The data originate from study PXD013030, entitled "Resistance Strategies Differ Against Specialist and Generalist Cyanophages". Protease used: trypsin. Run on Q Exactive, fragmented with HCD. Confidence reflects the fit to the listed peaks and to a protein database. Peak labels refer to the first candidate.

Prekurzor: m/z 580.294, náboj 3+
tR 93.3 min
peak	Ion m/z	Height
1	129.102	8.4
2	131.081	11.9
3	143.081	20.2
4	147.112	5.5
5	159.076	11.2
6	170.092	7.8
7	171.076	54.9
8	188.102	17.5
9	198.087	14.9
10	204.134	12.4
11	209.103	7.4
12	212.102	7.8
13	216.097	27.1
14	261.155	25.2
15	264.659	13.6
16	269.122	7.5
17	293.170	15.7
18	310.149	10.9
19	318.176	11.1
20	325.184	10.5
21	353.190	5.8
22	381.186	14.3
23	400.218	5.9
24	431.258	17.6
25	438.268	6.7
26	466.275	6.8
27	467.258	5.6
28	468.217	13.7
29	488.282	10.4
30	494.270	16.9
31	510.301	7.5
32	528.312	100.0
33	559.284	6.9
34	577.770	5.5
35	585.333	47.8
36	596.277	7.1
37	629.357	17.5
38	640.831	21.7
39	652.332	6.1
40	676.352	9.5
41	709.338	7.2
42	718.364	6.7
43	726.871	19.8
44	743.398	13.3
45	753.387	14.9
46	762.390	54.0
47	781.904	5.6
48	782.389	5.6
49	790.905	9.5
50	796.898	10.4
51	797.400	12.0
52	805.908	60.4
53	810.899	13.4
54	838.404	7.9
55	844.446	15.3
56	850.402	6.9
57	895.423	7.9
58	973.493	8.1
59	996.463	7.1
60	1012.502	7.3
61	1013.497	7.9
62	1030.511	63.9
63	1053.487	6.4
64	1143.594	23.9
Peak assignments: y1 at 147.112; y2 at 204.134; y3 at 261.155; y3^2 at 131.081; y5 at 431.258; y6 at 528.312; y6^2 at 264.659; y7 at 629.357; y8 at 743.398; y9 at 844.446; y10 at 973.493; y11 at 1030.511; y12 at 1143.594; y13^2 at 640.831; y14^2 at 676.352; y15^2 at 726.871; y16^2 at 762.390; y17^2 at 805.908; b2 at 216.097; b6 at 596.277; b9 at 895.423; b10 at 996.463; y1-18 at 129.102; y11-18 at 1012.502; y15-17^2 at 718.364; y16-18^2 at 753.387; y17-17^2 at 797.400; b2-18 at 198.087; b3-18 at 269.122; a2 at 188.102; SA internal at 159.076; AH internal at 209.103; TAH internal at 310.149; PGLG internal at 325.184; ATAH internal at 381.186; y11-18 13C at 1013.497
Candidate: [+57.0215]-ASATAHIGETNTPGLGGK
Confidence: 80%
Not ruled out: anything else - 20%